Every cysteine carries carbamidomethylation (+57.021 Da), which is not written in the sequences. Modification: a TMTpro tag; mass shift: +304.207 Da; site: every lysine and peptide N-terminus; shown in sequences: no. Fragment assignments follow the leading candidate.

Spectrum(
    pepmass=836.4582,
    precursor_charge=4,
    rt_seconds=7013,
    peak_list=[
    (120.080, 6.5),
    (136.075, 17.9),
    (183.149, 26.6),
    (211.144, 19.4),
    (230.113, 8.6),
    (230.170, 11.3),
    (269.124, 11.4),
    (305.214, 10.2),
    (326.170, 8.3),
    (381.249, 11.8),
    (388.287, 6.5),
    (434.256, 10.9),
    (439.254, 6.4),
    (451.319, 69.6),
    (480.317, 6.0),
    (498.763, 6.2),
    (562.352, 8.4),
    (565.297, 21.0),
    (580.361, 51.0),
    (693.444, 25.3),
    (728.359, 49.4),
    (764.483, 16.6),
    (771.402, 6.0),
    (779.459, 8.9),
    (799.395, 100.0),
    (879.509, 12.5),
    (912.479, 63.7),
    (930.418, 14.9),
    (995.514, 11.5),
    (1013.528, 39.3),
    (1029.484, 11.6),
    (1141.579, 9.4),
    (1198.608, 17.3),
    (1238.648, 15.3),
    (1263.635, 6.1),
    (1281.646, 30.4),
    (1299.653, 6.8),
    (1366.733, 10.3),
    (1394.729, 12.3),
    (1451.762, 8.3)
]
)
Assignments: 799.395 is b4 | 451.319 is y1 | 912.479 is b5 | 580.361 is y2 | 728.359 is b3 | 1013.528 is b6 | 1281.646 is b9-H2O | 183.149 is internal IP-CO | 693.444 is y3 | 565.297 is b2 | 211.144 is internal IP | 136.075 is imm(Y) | 1198.608 is b8 | 764.483 is y4 | 1238.648 is y9 | 879.509 is y5 | 1394.729 is y11 | 381.249 is internal PIIG | 995.514 is b6-H2O | 434.256 is b1 | 305.214 is cleaved tag | 1141.579 is b7 | 230.113 is internal TQ | 562.352 is y2-H2O | 1451.762 is y12 | 1299.653 is b9 | 480.317 is internal PIIGV | 771.402 is a4
Ranking: {"EMYALTQGTIPIIGVGGVSSGQDALEK": "very strong"}
Mods: only the fixed ones
Calculated mass: 3341.8038 Da
Error: -0.0 ppm
From protein: Dihydroorotate dehydrogenase (quinone), mitochondrial (Dhodh, O35435)
Location: 318-344
Organism: Mus musculus
Stretches of unproven order: I10-V15, G17-V18, S19-Q22

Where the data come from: Species of origin: Mus musculus. The sample: material: chondrocytes; extract: total protein (unenriched); fraction: 10. Proteins were cut into peptides with trypsin. Acquisition instrument: Orbitrap Fusion Lumos.